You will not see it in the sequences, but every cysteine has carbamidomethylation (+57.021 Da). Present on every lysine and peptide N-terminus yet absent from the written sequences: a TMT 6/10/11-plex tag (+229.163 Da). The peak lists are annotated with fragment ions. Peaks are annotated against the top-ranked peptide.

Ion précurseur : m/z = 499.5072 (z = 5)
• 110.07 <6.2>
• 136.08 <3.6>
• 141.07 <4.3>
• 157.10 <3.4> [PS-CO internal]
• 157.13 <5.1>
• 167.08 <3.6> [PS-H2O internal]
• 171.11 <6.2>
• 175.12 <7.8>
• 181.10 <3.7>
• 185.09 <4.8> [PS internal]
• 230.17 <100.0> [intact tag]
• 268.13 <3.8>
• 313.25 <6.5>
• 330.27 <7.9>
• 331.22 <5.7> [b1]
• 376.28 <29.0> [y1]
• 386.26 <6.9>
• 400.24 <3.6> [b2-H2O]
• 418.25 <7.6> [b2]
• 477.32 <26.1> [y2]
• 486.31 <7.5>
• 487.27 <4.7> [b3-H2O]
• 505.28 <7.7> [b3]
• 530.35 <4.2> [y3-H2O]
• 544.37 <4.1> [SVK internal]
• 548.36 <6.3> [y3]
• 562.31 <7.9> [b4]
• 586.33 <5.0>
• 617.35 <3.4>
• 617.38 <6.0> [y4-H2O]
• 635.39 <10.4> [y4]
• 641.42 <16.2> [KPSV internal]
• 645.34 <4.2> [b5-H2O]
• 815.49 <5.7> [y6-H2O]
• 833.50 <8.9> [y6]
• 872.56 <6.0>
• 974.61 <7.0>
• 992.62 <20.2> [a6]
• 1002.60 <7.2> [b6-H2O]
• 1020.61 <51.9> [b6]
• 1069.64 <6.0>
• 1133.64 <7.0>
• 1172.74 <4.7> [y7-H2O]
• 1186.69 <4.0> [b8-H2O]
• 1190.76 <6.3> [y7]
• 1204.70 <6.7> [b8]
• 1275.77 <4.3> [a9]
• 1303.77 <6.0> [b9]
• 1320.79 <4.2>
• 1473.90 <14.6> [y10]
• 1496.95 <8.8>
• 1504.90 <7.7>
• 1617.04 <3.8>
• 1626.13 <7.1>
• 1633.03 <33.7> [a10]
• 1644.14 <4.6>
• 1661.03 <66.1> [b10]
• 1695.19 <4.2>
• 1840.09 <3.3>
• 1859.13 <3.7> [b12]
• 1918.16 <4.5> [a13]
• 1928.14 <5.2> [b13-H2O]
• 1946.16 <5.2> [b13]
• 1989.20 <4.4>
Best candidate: TSSGTKPSVKPTSATK, probability 0.99
Calculated mass: 2492.4985 Da
Explained intensity: 77%
Bond coverage: 12 of 15
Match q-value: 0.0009
Protein match: Zinc finger protein 638 (ZNF638, Q14966)
Observed mass: 2492.500 Da
Residues whose order the peaks leave open: T5-K6, P7-S8, P11-T12

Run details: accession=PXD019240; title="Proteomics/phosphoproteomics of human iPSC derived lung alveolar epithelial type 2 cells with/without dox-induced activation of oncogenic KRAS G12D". The sample was obtained from Homo sapiens. The sample: strain: iPSC line with NKX2-1 GFP and SFTPC tdTomato reporters; material: iPSC-derived alveolar epithelial type 2 cells; genotype: doxycycline-inducible KRAS G12D in AAVS1; extract: whole proteome; tmt mix: doxycycline vs vehicle. Enzyme used for proteolysis: trypsin. Which instrument? Q Exactive HF-X. Note that fragments of known charge are reported as if singly charged.